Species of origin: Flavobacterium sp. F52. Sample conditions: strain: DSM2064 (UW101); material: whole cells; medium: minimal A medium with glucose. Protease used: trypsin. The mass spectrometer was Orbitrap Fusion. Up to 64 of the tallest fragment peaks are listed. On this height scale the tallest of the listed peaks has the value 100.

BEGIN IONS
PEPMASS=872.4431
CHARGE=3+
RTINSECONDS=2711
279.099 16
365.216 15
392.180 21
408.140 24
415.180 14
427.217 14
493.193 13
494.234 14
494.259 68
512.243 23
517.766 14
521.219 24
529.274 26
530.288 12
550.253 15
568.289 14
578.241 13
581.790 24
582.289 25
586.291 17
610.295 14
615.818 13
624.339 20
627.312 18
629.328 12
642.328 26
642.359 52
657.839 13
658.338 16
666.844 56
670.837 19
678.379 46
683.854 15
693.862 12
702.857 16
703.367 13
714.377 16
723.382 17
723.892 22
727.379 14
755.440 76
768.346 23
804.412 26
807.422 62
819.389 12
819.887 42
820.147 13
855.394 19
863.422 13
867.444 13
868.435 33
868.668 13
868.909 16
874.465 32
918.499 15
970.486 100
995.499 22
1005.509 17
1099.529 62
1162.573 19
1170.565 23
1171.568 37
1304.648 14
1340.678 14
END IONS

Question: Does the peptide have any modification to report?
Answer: No, none to report.

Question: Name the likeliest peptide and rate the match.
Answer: NKNTAILYDELGLAEYEAIEAFK
Confidence: very high
Close rivals: none found

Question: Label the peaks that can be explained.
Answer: 970.486: y8; 755.440: b7; 494.259: y4; 1099.529: y9; 807.422: y7; 666.844: b12²⁺; 642.359: b6; 678.379: y6; 642.328: y11²⁺; 529.274: b5; 582.289: b10²⁺ iso1; 521.219: int(LYDE); 408.140: int(YDE); 581.790: b10²⁺; 512.243: b5-NH3; 1170.565: y10; 392.180: int(LYD); 624.339: b6-H2O; 670.837: y12²⁺; 1162.573: b10; 723.382: b13²⁺; 279.099: int(YD); 658.338: b12-NH3²⁺; 714.377: b13-H2O²⁺; 365.216: y3; 918.499: b8; 1340.678: y12; 727.379: y13²⁺; 415.180: int(DELG); 493.193: int(AEYE); 657.839: b12-H2O²⁺; 629.328: b11-H2O²⁺